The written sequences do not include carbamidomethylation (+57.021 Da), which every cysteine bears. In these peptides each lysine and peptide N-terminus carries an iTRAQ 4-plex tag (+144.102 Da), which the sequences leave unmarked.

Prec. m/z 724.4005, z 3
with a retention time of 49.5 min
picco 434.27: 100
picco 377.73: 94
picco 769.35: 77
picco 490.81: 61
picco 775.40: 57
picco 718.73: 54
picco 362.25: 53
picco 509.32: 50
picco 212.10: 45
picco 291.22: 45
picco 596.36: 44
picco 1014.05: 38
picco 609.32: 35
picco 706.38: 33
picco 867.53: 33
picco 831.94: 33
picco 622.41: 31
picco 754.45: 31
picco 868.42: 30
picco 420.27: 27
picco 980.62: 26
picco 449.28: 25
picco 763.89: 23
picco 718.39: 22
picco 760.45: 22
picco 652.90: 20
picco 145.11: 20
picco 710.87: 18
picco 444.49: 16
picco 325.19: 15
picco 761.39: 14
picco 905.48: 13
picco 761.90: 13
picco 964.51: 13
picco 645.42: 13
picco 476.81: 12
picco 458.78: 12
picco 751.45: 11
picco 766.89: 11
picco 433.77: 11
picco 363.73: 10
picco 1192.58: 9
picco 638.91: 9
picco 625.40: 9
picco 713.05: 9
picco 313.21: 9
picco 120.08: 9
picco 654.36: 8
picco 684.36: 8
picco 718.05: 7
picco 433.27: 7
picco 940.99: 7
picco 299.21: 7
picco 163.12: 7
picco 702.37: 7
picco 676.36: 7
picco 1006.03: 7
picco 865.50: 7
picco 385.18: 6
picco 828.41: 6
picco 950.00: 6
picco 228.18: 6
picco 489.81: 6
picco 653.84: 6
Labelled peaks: 291.22: y1 +K, 362.25: y2 +A, 509.32: y3 +F, 622.41: y4 +L, 751.45: y5 +E, 865.50: y6 +N, 706.38: y10++, 763.89: y11++ +D, 828.41: y12++ +E, 964.51: y13++ +K, 645.42: b3 +VKE, 760.45: b4 +D, 458.78: b5++ +R, 710.87: b9++, 775.40: b10++ +E, 831.94: b11++ +L, 905.48: b12++ +F, 940.99: b13++ +A, 702.37: b9-NH3++, 766.89: b10-NH3++, 718.39: parent-H2O+++, 718.73: parent-NH3+++, 120.08: Imm-F
First choice: VKEDRFENNELFAK (99%)
Theoretical neutral mass: 2170.1748 Da
Error: +2.2 ppm
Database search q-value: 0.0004
Protein: Protein diaphanous homolog 1 (DIAPH1, O60610)
Taxon: Homo sapiens
Precursor neutral mass: 2170.180 Da
Order not shown by the fragments: F6-N8
Probable co-eluting peptide: KAHEILPNLVCCSAK, 3+, precursor 724.73. Ions: 449.28: y3, 609.32: y4, 625.40: b3, 754.45: b4, 769.35: y5, 867.53: b5, 868.42: y6, 980.62: b6

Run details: Sample source (organism): Homo sapiens. Recorded for this sample: strain: HCT116; material: cells; health: colorectal cancer; itraq mix: metastatic clone (116, 117) vs non-metastatic parent clone (114, 115). Digestion: trypsin. The mass spectrometer was LTQ Orbitrap Velos.